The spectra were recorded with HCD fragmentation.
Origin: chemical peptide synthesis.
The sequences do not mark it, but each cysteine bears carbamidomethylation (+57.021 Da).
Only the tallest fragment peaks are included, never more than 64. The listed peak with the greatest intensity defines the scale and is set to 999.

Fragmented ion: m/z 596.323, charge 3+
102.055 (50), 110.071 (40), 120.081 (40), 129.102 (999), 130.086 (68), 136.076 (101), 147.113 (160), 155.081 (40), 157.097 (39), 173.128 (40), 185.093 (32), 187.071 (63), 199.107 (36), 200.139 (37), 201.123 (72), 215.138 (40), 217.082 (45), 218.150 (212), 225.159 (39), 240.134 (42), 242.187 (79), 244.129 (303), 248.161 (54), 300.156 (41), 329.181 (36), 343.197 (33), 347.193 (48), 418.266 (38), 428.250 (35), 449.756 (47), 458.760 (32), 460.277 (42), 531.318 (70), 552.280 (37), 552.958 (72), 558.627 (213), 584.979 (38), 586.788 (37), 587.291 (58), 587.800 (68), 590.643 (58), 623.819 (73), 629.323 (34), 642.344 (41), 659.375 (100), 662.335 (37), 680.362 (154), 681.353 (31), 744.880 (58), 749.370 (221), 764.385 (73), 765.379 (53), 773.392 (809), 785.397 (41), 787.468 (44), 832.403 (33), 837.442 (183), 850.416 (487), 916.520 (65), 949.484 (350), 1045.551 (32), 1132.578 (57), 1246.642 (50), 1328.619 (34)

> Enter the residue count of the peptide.
Residue count: 16.

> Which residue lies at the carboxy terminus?
Residue: lysine (K).

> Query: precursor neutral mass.
That works out to 1785.947 Da: (m/z − 1.00728) × 3.

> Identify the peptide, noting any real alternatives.
LKGEINSEEKQALEAK (99%)

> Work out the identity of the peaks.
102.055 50 immonium E
110.071 40 unknown
120.081 40 unknown
129.102 999 y1-H2O
130.086 68 y1-NH3
136.076 101 unknown
147.113 160 y1
155.081 40 unknown
157.097 39 unknown
173.128 40 unknown
185.093 32 unknown
187.071 63 int(GE)
199.107 36 unknown
200.139 37 y2-H2O
201.123 72 y2-NH3
215.138 40 unknown
217.082 45 int(SE)
218.150 212 y2
225.159 39 b2-NH3
240.134 42 unknown
242.187 79 b2
244.129 303 unknown
248.161 54 unknown
300.156 41 int(GEI)
329.181 36 y3-H2O
343.197 33 unknown
347.193 48 y3
418.266 38 unknown
428.250 35 b4
449.756 47 y8-H2O^2
458.760 32 y8^2
460.277 42 y4
531.318 70 y5
552.280 37 unknown
552.958 72 unknown
558.627 213 y15^3
584.979 38 unknown
586.788 37 unknown
587.291 58 unknown
587.800 68 unknown
590.643 58 parent-NH3^3
623.819 73 y11^2
629.323 34 unknown
642.344 41 y6-NH3
659.375 100 y6
662.335 37 unknown
680.362 154 y12^2
681.353 31 unknown
744.880 58 y13^2
749.370 221 unknown
764.385 73 y14-H2O^2
765.379 53 unknown
773.392 809 y14^2
785.397 41 unknown
787.468 44 y7
832.403 33 unknown
837.442 183 y15^2
850.416 487 unknown
916.520 65 y8
949.484 350 unknown
1045.551 32 y9
1132.578 57 y10
1246.642 50 y11
1328.619 34 unknown